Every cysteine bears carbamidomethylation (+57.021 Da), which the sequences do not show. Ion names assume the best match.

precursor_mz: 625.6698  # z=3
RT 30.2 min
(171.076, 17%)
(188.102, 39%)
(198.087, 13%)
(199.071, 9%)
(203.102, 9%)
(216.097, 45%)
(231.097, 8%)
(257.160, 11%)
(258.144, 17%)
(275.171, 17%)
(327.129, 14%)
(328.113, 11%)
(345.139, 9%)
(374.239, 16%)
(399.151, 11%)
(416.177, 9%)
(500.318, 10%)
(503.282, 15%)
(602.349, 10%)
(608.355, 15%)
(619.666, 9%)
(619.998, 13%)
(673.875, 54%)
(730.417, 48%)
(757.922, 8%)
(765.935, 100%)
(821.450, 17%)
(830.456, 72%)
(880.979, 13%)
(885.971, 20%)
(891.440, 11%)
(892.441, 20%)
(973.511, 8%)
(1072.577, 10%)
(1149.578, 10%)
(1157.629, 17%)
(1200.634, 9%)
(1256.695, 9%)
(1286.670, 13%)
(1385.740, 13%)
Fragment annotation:
* 275.171 = y2 +QK
* 374.239 = y3 +V
* 503.282 = y4 +E
* 602.349 = y5 +V
* 500.318 = y8++ +RIK
* 608.355 = y10++ +TD
* 673.875 = y11++ +M
* 730.417 = y12++ +I
* 765.935 = y13++ +A
* 830.456 = y14++ +E
* 880.979 = y15++ +T
* 216.097 = b2 +NT
* 345.139 = b3 +E
* 416.177 = b4 +A
* 257.160 = y2-H2O
* 258.144 = y2-NH3
* 821.450 = y14-H2O++
* 198.087 = b2-H2O
* 199.071 = b2-NH3
* 327.129 = b3-H2O
* 328.113 = b3-NH3
* 399.151 = b4-NH3
* 188.102 = a2
* 619.666 = precursor-H2O+++
* 619.998 = precursor-NH3+++
* 203.102 = internal TE-CO
* 231.097 = internal TE
Best match: NTEAIMTDRIKVEVQK
Confidence: very high
Monoisotopic mass: 1873.9931 Da; Mass error: -3.0 ppm; Explained intensity: 79%; Backbone bonds with an ion: 11 of 15; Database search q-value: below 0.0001; Protein match: Outer membrane efflux protein (Fjoh_4902, A5FA64); Location: 337-352; Taxon: Flavobacterium johnsoniae; Stretches of unproven order: T7-D8, R9-K11, Q15-K16

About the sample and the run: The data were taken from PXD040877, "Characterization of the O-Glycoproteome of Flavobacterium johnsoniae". The sample was prepared from Flavobacterium johnsoniae UW101. Recorded for this sample: strain: UW101; extract: SDS-PAGE gel bands, trypsin digest. The peptides come from proteins digested with trypsin. The mass spectrometer was Orbitrap Fusion Lumos.